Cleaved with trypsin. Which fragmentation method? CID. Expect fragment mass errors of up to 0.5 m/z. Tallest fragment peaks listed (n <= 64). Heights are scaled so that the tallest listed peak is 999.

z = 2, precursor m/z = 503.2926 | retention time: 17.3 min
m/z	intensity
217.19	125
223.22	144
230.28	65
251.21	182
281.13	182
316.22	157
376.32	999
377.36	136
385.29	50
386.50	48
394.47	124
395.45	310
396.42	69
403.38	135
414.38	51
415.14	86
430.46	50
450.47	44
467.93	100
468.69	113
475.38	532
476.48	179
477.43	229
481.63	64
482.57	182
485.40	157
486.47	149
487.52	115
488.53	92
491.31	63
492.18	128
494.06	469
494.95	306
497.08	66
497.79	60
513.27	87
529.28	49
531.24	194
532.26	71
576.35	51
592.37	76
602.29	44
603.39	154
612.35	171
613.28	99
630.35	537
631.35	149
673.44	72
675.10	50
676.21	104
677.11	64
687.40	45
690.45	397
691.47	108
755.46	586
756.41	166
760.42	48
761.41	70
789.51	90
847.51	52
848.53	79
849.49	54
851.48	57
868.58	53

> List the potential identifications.
SEVSQVK[+229.1629] (prob. 0.98)

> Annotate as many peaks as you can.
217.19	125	b2
223.22	144	none
230.28	65	none
251.21	182	none
281.13	182	none
316.22	157	b3
376.32	999	y1
377.36	136	y1 iso1
385.29	50	b4-18
386.50	48	none
394.47	124	none
395.45	310	y5^2
396.42	69	none
403.38	135	none
414.38	51	none
415.14	86	none
430.46	50	none
450.47	44	none
467.93	100	none
468.69	113	none
475.38	532	y2
476.48	179	y2 iso1
477.43	229	none
481.63	64	none
482.57	182	none
485.40	157	none
486.47	149	none
487.52	115	none
488.53	92	none
491.31	63	none
492.18	128	none
494.06	469	parent-18^2
494.95	306	none
497.08	66	none
497.79	60	none
513.27	87	b5-18
529.28	49	none
531.24	194	b5
532.26	71	b5 iso1
576.35	51	none
592.37	76	none
602.29	44	none
603.39	154	y3
612.35	171	b6-18
613.28	99	none
630.35	537	b6
631.35	149	b6 iso1
673.44	72	y4-17
675.10	50	none
676.21	104	none
677.11	64	none
687.40	45	none
690.45	397	y4
691.47	108	y4 iso1
755.46	586	none
756.41	166	none
760.42	48	none
761.41	70	none
789.51	90	y5
847.51	52	none
848.53	79	none
849.49	54	none
851.48	57	none
868.58	53	none

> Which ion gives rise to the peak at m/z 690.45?
The peak at m/z 690.45 belongs to y4, i.e. the last 4 residues (SQVK), charge 1+.

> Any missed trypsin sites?
There are none.

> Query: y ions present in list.
y1, y2, y3, y4 and y5.